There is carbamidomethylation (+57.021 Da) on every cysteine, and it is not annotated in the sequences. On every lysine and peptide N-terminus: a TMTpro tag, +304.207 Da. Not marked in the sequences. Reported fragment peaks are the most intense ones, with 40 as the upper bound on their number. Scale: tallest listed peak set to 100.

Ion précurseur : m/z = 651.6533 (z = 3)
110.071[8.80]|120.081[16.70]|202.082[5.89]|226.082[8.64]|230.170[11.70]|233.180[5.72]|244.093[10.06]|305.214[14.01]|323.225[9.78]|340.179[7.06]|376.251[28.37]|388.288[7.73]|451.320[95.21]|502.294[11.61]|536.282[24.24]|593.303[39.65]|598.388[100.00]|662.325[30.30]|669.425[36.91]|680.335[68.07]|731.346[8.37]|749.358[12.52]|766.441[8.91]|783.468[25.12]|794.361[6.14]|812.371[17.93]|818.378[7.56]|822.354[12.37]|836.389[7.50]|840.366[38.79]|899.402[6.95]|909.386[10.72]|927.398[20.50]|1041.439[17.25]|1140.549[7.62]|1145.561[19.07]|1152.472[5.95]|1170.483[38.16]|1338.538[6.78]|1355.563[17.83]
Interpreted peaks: 451.320 = y1 +K, 598.388 = y2 +F, 669.425 = y3 +A, 783.468 = y4 +N, 376.251 = b1 +A, 536.282 = b2 +C, 593.303 = b3 +G, 680.335 = b4 +S, 840.366 = b5 +C, 927.398 = b6 +S, 1041.439 = b7 +N, 1170.483 = b8 +E, 1355.563 = b10 +NA, 766.441 = y4-NH3, 662.325 = b4-H2O, 822.354 = b5-H2O, 909.386 = b6-H2O, 1152.472 = b8-H2O, 1338.538 = b10-NH3, 812.371 = a5, 899.402 = a6, 202.082 = int SN, 226.082 = int NE-H2O, 244.093 = int NE, 120.081 = immonium F, 305.214 = intact tag
Call: ACGSCSNENAFK (99%)
Modified residues: only the fixed ones
Formula: C68[13C]14H131N19[15N]4O27S2
Calculated monoisotopic mass: 1951.9377 Da
Mass error: +0.2 ppm
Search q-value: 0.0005
From protein: 4-aminobutyrate aminotransferase, mitochondrial (Abat, P50554)

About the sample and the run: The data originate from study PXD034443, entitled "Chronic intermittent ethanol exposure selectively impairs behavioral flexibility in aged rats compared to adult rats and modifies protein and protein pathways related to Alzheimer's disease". Species sampled: Rattus norvegicus. For digestion, trypsin was used. Measurements were performed with Q Exactive HF as the instrument.